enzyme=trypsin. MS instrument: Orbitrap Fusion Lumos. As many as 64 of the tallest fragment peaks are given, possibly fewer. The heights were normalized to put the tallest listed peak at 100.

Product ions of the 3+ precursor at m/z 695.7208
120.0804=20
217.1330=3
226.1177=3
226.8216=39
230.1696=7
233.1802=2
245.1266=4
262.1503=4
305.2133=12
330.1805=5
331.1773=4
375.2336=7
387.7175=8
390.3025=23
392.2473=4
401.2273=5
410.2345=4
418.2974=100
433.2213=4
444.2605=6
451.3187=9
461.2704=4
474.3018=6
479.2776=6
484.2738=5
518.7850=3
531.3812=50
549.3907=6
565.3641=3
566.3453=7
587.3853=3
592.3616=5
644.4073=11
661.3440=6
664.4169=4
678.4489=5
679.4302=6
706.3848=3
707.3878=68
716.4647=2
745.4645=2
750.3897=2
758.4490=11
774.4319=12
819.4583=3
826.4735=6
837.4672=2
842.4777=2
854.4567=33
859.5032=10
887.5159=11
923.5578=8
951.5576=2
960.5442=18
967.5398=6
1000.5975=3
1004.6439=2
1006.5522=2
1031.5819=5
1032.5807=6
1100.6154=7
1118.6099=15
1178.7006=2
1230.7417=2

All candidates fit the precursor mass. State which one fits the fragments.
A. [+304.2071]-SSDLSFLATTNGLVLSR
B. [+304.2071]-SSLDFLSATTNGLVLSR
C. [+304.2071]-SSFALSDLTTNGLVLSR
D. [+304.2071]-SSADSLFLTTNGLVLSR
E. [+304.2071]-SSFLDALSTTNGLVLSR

B, that is, [+304.2071]-SSLDFLSATTNGLVLSR. The number of matched b and y ions is 12 for A, 16 for B, 10 for C, 10 for D and 11 for E.

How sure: 99%
Fragment assignments: 707.3878 [b4] | 854.4567 [b5] | 120.0804 [imm. F] | 960.5442 [y9] | 1118.6099 [y11] | 305.2133 [tag ion] | 644.4073 [y6] | 758.4490 [y7] | 859.5032 [y8] | 375.2336 [y3] | 1032.5807 [y10 isotope] | 479.2776 [b2] | 967.5398 [b6] | 474.3018 [y4] | 1031.5819 [y10] | 592.3616 [b3] | 262.1503 [y2] | 245.1266 [y2-NH3] | 392.2473 [b1] | 461.2704 [b2-H2O] | 587.3853 [y5] | 842.4777 [y8-NH3]